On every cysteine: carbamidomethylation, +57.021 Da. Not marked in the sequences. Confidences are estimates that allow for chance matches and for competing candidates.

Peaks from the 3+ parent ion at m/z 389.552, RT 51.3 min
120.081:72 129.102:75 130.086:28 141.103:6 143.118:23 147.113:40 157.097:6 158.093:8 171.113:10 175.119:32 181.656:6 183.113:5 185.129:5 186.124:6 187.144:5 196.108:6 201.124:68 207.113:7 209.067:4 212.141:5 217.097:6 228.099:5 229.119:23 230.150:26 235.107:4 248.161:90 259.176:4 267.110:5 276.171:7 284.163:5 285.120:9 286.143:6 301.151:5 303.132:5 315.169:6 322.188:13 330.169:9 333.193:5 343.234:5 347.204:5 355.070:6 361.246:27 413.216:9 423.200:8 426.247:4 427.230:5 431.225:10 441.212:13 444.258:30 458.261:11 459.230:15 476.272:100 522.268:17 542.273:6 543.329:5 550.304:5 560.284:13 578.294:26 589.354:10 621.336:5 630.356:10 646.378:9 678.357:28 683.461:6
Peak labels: F immonium 120.081, y1-H2O 129.102, y1-NH3 130.086, int. GI-CO 143.118, y1 147.113, b3-H2O(2+) 158.093, int. GI 171.113, int. KG 186.124, int. ID-CO 201.124, int. ID 229.119, y2-H2O 230.150, y2 248.161, b2 276.171, int. GID 286.143, int. GTSG 303.132, int. DLT 330.169, b3 333.193, y3-H2O 343.234, y3 361.246, y4-H2O 458.261, y4 476.272, b6-H2O 560.284, b6 578.294, y5 589.354, y6 646.378
Assignment: FKGTSGIDLTK, 99%
Modified residues: none
Molecular formula: C52H87N13O17
Matched intensity: 67%
Bonds covered: 8 of 10
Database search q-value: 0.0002
Taxon: Mycobacterium tuberculosis
Measured neutral mass: 1165.634 Da

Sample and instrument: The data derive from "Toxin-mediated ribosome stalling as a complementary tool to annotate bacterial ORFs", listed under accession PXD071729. The sample under study is from Mycobacterium tuberculosis H37Rv. The enzyme used for digestion was trypsin. Spectra from Orbitrap Eclipse.